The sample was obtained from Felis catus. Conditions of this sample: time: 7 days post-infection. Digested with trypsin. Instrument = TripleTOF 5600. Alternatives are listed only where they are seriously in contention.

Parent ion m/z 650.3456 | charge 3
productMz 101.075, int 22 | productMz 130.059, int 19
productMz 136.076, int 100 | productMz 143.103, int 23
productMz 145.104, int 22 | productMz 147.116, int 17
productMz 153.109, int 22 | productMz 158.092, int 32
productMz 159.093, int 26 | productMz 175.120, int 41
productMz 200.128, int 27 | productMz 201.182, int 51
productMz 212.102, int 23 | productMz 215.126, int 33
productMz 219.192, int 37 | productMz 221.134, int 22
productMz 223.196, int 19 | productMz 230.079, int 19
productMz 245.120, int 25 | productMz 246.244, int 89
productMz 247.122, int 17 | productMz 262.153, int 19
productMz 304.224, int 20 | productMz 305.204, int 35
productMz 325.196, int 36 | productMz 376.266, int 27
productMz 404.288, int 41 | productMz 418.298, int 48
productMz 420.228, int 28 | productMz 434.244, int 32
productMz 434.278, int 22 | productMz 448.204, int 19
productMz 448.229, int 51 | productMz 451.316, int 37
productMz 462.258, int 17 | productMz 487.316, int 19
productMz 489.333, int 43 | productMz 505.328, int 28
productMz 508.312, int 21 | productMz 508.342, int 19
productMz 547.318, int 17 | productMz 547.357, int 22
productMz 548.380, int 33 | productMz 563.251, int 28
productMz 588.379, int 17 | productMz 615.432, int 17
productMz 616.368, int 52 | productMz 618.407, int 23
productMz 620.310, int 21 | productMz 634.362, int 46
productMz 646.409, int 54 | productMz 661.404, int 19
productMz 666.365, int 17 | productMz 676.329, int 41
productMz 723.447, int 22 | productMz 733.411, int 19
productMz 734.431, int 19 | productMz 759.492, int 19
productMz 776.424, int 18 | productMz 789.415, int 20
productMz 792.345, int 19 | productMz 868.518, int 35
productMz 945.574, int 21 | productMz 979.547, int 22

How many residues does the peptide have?
It has 14 residues.

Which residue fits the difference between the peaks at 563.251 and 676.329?
They sit 113.078 apart, and that matches leucine or isoleucine (L/I) (residue mass 113.084).

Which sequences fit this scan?
[iTRAQ8plex]-VETVYTYLLDGESR
Match probability: 99%
Alternatives: -

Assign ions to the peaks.
y1 at 175.120, y2 at 262.153, y5 at 563.251, y6 at 676.329, y7 at 789.415, b1 at 404.288, b3 at 634.362, y1-NH3 at 158.092, y2-NH3 at 245.120, b3-H2O at 616.368, b6-H2O at 979.547, a2 at 505.328, imm Y at 136.076

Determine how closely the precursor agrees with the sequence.
The theoretical value, m/z 650.3438, yields a relative error of +2.7 ppm.